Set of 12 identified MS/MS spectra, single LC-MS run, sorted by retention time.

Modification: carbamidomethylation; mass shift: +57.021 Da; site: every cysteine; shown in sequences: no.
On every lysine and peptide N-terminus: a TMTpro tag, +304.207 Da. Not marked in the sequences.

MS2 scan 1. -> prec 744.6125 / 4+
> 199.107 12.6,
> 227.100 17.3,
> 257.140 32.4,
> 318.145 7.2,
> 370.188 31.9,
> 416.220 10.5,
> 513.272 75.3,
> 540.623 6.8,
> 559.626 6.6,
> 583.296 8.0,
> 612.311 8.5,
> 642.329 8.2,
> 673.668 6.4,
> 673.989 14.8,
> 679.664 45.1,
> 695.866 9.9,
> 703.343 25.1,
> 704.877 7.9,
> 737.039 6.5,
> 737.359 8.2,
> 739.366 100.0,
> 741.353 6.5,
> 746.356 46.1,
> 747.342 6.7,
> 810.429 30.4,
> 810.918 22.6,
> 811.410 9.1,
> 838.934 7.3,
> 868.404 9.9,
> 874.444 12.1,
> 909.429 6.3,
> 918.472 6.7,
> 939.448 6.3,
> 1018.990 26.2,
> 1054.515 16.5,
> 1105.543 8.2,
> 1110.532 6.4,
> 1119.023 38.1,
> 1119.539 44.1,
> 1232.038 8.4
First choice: RREEGPPPPSPDGASSDAEPEPPSGR (prob. 90%)
Modifications: only the fixed ones
Intensity explained: 78%
Protein match: Structural maintenance of chromosomes protein 4 (SMC4, Q9NTJ3)
Assignments: y4 at 416.220 | y5 +P at 513.272 | y5++ at 257.140 | y6 +E at 642.329 | y7 +P at 739.366 | y7++ at 370.188 | y8 +E at 868.404 | y9 +A at 939.448 | b12++ at 810.429 | b12+++ at 540.623 | b13++ +G at 838.934 | b13+++ at 559.626 | b14++ +A at 874.444 | b14+++ at 583.296 | b15+++ +S at 612.311 | b17++ +SD at 1018.990 | b17+++ at 679.664 | b18++ +A at 1054.515 | b18+++ at 703.343 | b19++ +E at 1119.023 | b19+++ at 746.356 | b10-NH3++ at 695.866 | b19-NH3++ at 1110.532 | internal-EP-CO at 199.107 | internal-EP at 227.100

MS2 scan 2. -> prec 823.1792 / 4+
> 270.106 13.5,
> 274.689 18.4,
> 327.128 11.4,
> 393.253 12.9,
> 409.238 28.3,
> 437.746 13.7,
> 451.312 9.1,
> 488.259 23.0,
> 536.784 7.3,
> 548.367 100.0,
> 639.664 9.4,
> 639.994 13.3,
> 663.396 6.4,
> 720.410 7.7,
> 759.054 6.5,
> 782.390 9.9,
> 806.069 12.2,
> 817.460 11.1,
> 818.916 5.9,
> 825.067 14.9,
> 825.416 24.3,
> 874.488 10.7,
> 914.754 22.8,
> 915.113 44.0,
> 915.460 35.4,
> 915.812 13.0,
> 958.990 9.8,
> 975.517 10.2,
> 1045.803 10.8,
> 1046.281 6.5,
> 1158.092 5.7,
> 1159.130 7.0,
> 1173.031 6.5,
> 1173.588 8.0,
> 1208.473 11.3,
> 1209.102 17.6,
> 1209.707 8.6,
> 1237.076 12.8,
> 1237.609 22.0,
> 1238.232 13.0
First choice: QRQEEPPPGPQRPDQSAAAAGPGDPK (prob. 90%)
Modifications: only the fixed ones
Intensity explained: 55%
Protein match: Telomerase RNA component interacting RNase (TRIR, Q9BQ61)
Assignments: y1 +K at 451.312 | y2 +P at 548.367 | y2++ at 274.689 | y3 +D at 663.396 | y4 +G at 720.410 | y5 +P at 817.460 | y5++ at 409.238 | y6 +G at 874.488 | y6++ at 437.746 | y21++ at 1158.092 | b5 at 975.517 | b5++ at 488.259 | b6++ +P at 536.784 | b14++ at 958.990 | b14+++ at 639.664 | b19+++ at 782.390 | b20+++ +A at 806.069 | b21+++ +G at 825.067 | p-NH3++++ at 818.916 | internal-PGD at 270.106 | internal-GPGD at 327.128 | b14+++ M+1 at 639.994

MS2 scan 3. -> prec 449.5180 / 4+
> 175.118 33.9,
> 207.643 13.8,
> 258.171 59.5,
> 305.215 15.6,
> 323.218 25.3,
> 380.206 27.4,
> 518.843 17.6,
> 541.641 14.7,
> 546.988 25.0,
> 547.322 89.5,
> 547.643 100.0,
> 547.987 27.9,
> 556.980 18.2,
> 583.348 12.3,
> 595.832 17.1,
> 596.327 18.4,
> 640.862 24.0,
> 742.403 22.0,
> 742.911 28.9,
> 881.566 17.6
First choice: KIADEDALRR (prob. 90%)
Modifications: only the fixed ones
Intensity explained: 29%
Assignments: y1 +R at 175.118 | y4++ +ALR at 258.171 | y6++ +ED at 380.206 | b4++ at 518.843 | b5++ +E at 583.348 | b6++ +D at 640.862

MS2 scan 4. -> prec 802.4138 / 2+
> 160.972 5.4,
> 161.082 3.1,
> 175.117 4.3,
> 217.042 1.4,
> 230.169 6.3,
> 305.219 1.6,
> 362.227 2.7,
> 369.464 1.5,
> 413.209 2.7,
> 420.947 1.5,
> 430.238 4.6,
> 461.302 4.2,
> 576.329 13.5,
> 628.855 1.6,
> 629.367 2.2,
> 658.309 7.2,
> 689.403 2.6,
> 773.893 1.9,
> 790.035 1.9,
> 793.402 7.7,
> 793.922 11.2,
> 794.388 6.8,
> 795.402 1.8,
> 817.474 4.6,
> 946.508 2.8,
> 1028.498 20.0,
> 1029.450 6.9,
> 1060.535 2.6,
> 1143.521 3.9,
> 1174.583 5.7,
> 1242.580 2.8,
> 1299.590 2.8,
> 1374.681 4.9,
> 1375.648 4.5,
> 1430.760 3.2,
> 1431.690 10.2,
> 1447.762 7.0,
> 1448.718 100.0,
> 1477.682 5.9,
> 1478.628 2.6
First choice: GVDLQENNPASR (prob. 99%)
Modifications: only the fixed ones
Intensity explained: 36%
Assignments: y1 +R at 175.117 | y4 +PAS at 430.238 | y6 +NN at 658.309 | y9 +LQE at 1028.498 | y10 +D at 1143.521 | y11 +V at 1242.580 | b1 +G at 362.227 | b2 +V at 461.302 | b3 +D at 576.329 | b4 +L at 689.403 | b5 +Q at 817.474 | b6 +E at 946.508 | b7 +N at 1060.535 | b8 +N at 1174.583 | y4-NH3 at 413.209 | p-H2O++ at 793.402 | p-NH3++ at 793.922

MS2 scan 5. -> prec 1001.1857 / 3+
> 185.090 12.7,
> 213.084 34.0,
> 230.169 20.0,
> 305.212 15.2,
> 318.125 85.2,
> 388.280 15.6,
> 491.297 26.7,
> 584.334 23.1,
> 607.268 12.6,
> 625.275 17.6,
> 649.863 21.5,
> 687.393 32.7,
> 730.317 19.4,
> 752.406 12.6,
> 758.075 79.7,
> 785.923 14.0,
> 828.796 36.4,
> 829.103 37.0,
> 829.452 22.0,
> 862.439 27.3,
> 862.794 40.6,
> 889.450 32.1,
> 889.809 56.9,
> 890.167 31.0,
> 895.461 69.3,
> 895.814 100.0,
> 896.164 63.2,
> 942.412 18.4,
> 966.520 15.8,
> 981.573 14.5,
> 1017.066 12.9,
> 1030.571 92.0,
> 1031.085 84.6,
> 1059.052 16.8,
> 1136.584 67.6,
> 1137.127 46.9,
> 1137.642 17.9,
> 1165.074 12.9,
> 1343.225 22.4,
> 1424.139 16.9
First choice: EKDSVMSANGKPDPDTVPDS (prob. 90%)
Modifications: only the fixed ones
Intensity explained: 25%
Protein match: Large ribosomal subunit protein uL10m (MRPL10, Q7Z7H8)
Assignments: y3 +PDS at 318.125 | y7 at 730.317 | y9 +PD at 942.412 | b3 +EKD at 981.573 | b3++ at 491.297 | b5++ +SV at 584.334 | b6++ +M at 649.863 | b9++ +SAN at 785.923 | b11++ +GK at 1030.571 | internal-PDPDTV at 625.275 | cleaved tag at 305.212

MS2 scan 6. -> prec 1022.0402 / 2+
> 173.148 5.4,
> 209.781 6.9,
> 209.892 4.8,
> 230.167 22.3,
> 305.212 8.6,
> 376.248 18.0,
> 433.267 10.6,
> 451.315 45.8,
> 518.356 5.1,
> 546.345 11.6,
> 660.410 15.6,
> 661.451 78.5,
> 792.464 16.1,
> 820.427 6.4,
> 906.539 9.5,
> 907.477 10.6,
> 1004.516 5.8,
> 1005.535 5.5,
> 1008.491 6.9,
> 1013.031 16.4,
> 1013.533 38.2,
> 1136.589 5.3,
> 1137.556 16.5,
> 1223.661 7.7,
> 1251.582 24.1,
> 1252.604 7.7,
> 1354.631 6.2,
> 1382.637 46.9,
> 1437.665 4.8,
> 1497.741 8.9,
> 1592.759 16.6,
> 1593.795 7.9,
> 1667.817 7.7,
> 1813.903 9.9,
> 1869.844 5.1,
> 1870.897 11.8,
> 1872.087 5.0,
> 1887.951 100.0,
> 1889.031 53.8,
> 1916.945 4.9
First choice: AGLNCSTENMPIK (prob. 99%)
Modifications: only the fixed ones
Intensity explained: 61%
Protein match: Eukaryotic translation initiation factor 2 subunit 1 (EIF2S1, P05198)
Assignments: y1 +K at 451.315 | y3 +PI at 661.451 | y5 +NM at 906.539 | y8 +STE at 1223.661 | y10 +NC at 1497.741 | y12 +GL at 1667.817 | b1 +A at 376.248 | b2 +G at 433.267 | b3 +L at 546.345 | b4 +N at 660.410 | b5 +C at 820.427 | b6 +S at 907.477 | b7 +T at 1008.491 | b8 +E at 1137.556 | b9 +N at 1251.582 | b10 +M at 1382.637 | b12 +PI at 1592.759 | y11-NH3 at 1593.795 | a3 at 518.356 | a10 at 1354.631 | p-H2O++ at 1013.031 | p-NH3++ at 1013.533 | cleaved tag at 305.212

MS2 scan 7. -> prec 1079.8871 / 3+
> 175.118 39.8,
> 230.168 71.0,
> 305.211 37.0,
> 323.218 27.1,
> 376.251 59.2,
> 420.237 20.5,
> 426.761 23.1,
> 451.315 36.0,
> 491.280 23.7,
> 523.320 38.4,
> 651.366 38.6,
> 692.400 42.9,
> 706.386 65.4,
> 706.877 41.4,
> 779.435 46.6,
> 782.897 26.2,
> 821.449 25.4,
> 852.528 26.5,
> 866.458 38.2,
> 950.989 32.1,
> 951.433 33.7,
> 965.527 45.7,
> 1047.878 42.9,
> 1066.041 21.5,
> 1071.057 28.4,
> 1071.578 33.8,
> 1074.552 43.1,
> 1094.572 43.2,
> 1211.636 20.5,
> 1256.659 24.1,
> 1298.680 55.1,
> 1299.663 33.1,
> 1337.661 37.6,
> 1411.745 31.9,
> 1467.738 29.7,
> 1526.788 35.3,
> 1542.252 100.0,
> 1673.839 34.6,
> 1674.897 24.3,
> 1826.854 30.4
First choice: AFQQSVEQDNLFDISTEEGSTKR (prob. 90%)
Modifications: only the fixed ones
Intensity explained: 53%
Protein match: Protein RRP5 homolog (PDCD11, Q14690)
Assignments: y1 +R at 175.118 | y5 at 852.528 | y5++ at 426.761 | y6++ +E at 491.280 | y8 +TE at 1211.636 | y9 +S at 1298.680 | y10 +I at 1411.745 | y10++ at 706.386 | y11 +D at 1526.788 | y12 +F at 1673.839 | y14++ +NL at 950.989 | b1 +A at 376.251 | b2 +F at 523.320 | b3 +Q at 651.366 | b4 +Q at 779.435 | b5 +S at 866.458 | b6 +V at 965.527 | b7 +E at 1094.572 | b9 +QD at 1337.661 | b13 at 1826.854 | cleaved tag at 305.211

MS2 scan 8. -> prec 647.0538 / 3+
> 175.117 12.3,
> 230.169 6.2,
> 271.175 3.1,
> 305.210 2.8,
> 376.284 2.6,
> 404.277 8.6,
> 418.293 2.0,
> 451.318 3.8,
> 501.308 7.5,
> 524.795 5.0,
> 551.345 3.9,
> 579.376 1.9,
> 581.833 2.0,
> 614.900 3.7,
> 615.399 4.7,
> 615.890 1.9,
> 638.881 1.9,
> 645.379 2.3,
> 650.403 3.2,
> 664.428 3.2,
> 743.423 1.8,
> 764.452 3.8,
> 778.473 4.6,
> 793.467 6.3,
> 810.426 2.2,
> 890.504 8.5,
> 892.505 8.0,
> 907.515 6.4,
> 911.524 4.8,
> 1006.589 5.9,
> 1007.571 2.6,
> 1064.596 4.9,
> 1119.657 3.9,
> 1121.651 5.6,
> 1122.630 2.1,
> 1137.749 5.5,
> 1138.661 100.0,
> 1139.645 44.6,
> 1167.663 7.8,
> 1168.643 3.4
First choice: LQAFFHIQAQK (prob. 90%)
Modifications: only the fixed ones
Intensity explained: 11%
Assignments: y1 +K at 451.318 | y2 +Q at 579.376 | y3 +A at 650.403 | y4 +Q at 778.473 | b1 +L at 418.293 | b4 +QAF at 764.452 | b5 +F at 911.524 | b6++ +H at 524.795 | b8++ +IQ at 645.379 | cleaved tag at 305.210
Looks chimeric with: VFLENVIR, charge 2, m/z 647.39; its peaks: y1 at 175.117 | y4 at 501.308 | b2 at 551.345 | b3 at 664.428 | b4 at 793.467 | y7 at 890.504 | b5 at 907.515 | b6 at 1006.589

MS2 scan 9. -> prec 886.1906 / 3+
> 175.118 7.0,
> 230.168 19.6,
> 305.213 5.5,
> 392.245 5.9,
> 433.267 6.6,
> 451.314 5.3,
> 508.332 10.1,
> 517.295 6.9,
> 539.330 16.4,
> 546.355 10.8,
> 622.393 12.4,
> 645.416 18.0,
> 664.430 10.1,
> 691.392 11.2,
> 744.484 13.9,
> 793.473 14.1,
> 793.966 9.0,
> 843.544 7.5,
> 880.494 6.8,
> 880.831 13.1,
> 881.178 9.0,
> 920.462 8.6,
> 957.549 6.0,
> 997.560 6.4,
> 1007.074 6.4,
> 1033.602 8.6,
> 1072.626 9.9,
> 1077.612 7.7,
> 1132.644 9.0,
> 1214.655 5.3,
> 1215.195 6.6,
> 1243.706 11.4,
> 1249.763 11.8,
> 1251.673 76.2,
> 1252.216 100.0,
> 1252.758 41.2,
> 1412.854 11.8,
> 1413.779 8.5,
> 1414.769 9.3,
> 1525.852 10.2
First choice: QIVLEKEETEELKR (prob. 90%)
Modifications: only the fixed ones
Intensity explained: 9%
Protein match: X-ray repair cross-complementing protein 6 (XRCC6, F1MMD5)
Assignments: y1 +R at 175.118 | b1 +Q at 433.267 | b2 +I at 546.355 | b3 +V at 645.416 | y11-H2O++ at 997.560 | cleaved tag at 305.213

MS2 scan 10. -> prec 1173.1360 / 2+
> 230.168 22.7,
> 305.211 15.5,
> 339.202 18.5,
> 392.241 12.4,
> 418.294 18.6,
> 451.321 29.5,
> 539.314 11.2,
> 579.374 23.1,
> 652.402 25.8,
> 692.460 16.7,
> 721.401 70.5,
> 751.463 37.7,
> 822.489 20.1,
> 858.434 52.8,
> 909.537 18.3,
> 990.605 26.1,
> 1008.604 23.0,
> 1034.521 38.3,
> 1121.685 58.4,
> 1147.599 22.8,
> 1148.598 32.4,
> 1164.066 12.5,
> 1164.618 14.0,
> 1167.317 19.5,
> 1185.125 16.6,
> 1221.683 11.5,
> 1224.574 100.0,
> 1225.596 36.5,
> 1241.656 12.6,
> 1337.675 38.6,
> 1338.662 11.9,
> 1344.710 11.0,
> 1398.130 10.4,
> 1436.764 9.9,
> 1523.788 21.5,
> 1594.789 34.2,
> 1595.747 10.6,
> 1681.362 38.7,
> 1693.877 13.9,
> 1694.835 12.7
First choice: SFLVASVLPGPDGNINSPTR (prob. 90%)
Modifications: only the fixed ones
Intensity explained: 52%
Protein match: Pogo transposable element with ZNF domain (POGZ, Q7Z3K3)
Assignments: y8 at 858.434 | y12 at 1224.574 | y13 +L at 1337.675 | y14 +V at 1436.764 | y15 +S at 1523.788 | y16 +A at 1594.789 | y17 +V at 1693.877 | b1 +S at 392.241 | b2 +F at 539.314 | b3 +L at 652.402 | b4 +V at 751.463 | b5 +A at 822.489 | b6 +S at 909.537 | b7 +V at 1008.604 | b8 +L at 1121.685 | b7-H2O at 990.605 | p-NH3++ at 1164.618 | cleaved tag at 305.211

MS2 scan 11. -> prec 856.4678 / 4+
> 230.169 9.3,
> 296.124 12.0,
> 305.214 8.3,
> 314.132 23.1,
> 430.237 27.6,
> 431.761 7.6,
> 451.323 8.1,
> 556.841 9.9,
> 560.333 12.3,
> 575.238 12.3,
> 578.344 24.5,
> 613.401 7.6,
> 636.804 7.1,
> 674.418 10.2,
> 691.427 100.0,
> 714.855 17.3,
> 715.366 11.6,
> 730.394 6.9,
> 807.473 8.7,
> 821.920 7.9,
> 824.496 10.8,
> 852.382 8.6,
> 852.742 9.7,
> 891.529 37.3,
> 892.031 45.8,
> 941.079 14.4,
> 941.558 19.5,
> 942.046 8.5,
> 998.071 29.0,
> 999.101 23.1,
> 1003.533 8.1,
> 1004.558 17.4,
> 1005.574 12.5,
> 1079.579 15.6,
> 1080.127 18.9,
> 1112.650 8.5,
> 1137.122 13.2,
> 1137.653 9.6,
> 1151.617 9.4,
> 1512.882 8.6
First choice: ATTLPTDFNYNVDTLVQLHLKPGTR (prob. 90%)
Modifications: only the fixed ones
Intensity explained: 56%
Protein match: Condensin complex subunit 2 (NCAPH, Q15003)
Assignments: y4 at 430.237 | y7++ +HLK at 556.841 | y13++ at 891.529 | y14++ +V at 941.079 | y15++ +N at 998.071 | b3 +ATT at 578.344 | b4 +L at 691.427 | b7 +PTD at 1004.558 | b8 +F at 1151.617 | b3-H2O at 560.333 | internal-PTD-H2O at 296.124 | internal-PTD at 314.132 | cleaved tag at 305.214 | y13++ M+1 at 892.031

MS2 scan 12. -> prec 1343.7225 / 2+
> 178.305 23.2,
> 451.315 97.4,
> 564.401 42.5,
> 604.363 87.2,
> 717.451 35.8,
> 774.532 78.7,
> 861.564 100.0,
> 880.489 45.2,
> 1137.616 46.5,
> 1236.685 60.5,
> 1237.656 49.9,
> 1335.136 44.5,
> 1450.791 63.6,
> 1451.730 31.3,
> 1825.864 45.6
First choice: AIDIYEQVGTNAMDSPLLK (prob. 90%)
Modifications: only the fixed ones
Intensity explained: 77%
Assignments: y1 +K at 451.315 | y2 +L at 564.401 | y4 +PL at 774.532 | y5 +S at 861.564 | y11 at 1450.791 | b3 +AID at 604.363 | b4 +I at 717.451 | b7 +YEQ at 1137.616 | b8 +V at 1236.685 | b14 at 1825.864

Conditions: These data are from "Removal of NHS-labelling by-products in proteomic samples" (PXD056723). The study's record names Homo sapiens and Bos taurus. Recorded for this sample: strain: Expi293; material: cell line tryptic peptides; treatment: Tris quench. Protease for the digest: trypsin. Acquisition: HCD on Orbitrap Ascend.